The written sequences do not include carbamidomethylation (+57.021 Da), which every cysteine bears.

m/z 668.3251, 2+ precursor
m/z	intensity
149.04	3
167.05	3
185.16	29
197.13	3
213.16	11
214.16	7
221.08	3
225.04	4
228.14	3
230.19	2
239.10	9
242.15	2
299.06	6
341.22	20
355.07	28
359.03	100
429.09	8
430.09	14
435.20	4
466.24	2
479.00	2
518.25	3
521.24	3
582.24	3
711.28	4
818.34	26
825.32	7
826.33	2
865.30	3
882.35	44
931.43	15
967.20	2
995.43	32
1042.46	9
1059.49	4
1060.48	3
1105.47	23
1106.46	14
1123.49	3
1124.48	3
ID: LVQLGNEM[+15.9949]CQK
Probability: 99%
PTMs: oxidation on M8
Precursor mass error: +2.5 ppm
Cleavages seen: 7 of 10
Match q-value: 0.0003
Protein's organism: Trichoplusia ni
Order not fixed by the main ion series: L1-V2, C9-K11
Ion assignments: y7 (882.35), y8 (995.43), a2 (185.16), y7-64 (818.34), y9-18 (1105.47), b3 (341.22), y8-64 (931.43), y9-17 (1106.46), b2 (213.16), internal-QL-28 (214.16), y6 (825.32), y5 (711.28), y3 (435.20), y9-64 (1059.49), y4 (582.24), internal-VQ (228.14), y9 (1123.49), y7-17 (865.30), internal-QL (242.15)

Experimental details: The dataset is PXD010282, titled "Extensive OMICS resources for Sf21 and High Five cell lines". The study covers Spodoptera frugiperda and Trichoplusia ni. Conditions of this sample: strain: High Five; material: cells; extract: tryptic peptides, high pH reversed-phase prefractionated; method: MaxQuant Andromeda peak list, HCD FTMS. Protease: trypsin. The peak lists were processed by MaxQuant, which moves fragments of known charge to their 1+ m/z.